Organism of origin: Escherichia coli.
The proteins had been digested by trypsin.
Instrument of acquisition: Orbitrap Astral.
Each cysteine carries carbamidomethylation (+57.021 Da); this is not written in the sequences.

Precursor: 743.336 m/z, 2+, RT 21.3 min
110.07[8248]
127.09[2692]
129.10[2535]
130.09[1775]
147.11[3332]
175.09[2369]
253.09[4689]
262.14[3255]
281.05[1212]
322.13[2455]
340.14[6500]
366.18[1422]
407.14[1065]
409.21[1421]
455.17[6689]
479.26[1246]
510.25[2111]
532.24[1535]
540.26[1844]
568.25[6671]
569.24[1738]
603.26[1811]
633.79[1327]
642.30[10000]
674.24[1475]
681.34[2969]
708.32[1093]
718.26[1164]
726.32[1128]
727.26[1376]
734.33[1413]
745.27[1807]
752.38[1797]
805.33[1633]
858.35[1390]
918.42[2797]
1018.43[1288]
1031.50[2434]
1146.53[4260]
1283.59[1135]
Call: AMHDIIASDTFDK with a sodium ion in place of a proton (+21.982 Da) (unlocalised)
Conf.: probable
Protein match: Periplasmic chaperone Spy (spy, Q8XDZ4)
Annotation:
immonium H 110.07
y1-H2O 129.10
y1-NH3 130.09
y1 147.11
a2 175.09
int(HD) 253.09
y2 262.14
b3-H2O 322.13
b3 340.14
int(HDI) 366.18
y3 409.21
b4 455.17
int(HDII) 479.26
y4 510.25
a5 540.26
b5 568.25
y11++ 642.30
b6 681.34
precursor-H2O++ 734.33
b7 752.38
y7 805.33
y8 918.42
y9 1031.50
y10 1146.53
y11 1283.59